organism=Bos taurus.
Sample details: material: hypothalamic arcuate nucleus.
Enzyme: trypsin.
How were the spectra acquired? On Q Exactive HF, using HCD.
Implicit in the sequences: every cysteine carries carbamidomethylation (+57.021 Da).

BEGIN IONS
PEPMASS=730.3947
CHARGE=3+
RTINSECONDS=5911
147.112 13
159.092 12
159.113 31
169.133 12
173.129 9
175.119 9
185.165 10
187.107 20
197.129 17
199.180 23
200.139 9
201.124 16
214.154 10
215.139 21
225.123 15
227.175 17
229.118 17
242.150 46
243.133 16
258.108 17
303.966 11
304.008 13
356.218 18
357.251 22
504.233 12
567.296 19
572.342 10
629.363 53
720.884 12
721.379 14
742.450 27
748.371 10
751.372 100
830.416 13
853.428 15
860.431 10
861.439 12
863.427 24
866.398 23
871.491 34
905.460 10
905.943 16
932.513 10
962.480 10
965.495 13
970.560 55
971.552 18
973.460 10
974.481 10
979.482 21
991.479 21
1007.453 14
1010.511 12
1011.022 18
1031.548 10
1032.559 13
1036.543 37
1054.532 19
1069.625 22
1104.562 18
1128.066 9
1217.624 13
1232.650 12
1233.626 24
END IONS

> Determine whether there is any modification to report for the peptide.
Affirmative: oxidation on M9.

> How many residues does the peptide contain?
Length: 20 residues.

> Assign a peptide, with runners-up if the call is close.
SVFNGLNQM(+15.99)IVVELGTNPLK [very high]

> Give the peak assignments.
{"147.11": "y1", "357.25": "y3", "572.34": "y5", "629.36": "y6", "742.45": "y7", "871.49": "y8", "970.56": "y9", "1069.63": "y10", "187.11": "b2", "860.43": "b8", "1007.45": "b9", "720.88": "y13-NH3++", "159.11": "a2", "721.38": "y13-NH3++ isotope"}

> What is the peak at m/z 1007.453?
For m/z 1007.453, the assignment is b9: the first 9 residues (SVFNGLNQM), charge 1+.

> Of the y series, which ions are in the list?
y1, y3, y5, y6, y7, y8, y9 and y10.